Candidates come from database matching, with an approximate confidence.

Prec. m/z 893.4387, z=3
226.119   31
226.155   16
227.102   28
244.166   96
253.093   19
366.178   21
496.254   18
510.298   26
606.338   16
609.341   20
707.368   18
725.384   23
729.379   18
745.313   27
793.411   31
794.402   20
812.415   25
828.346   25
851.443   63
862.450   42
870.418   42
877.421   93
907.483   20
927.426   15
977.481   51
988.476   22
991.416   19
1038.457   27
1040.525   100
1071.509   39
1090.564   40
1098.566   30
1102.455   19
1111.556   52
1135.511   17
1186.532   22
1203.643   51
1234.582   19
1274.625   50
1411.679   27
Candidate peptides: {"[Carbamidomethyl]-IPELSQSLDYIQVM[Oxidation]TYDLHDPK": 0.75}
Observed mass: 2677.294 Da
Peak identities:
y2	244.166
y4	496.254
y5	609.341
y8	988.476
y9	1135.511
y10	1234.582
y14(2+)	877.421
y16(2+)	977.481
b4	510.298
b6	725.384
b7	812.415
b9	1040.525
y2-18	226.155
y9-64	1071.509
b6-18	707.368
b7-18	794.402
b8-18	907.483
internal PE	227.102
internal HD	253.093
internal DLH	366.178

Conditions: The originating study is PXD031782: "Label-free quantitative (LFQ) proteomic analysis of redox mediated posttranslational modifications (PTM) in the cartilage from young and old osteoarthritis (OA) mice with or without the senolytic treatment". Derived from Mus musculus. Recorded for this sample: strain: C57BL/6; material: knee joint cartilage; health: osteoarthritis (anterior cruciate ligament transection). Digestion protease: trypsin. Analysis was carried out on Q Exactive HF.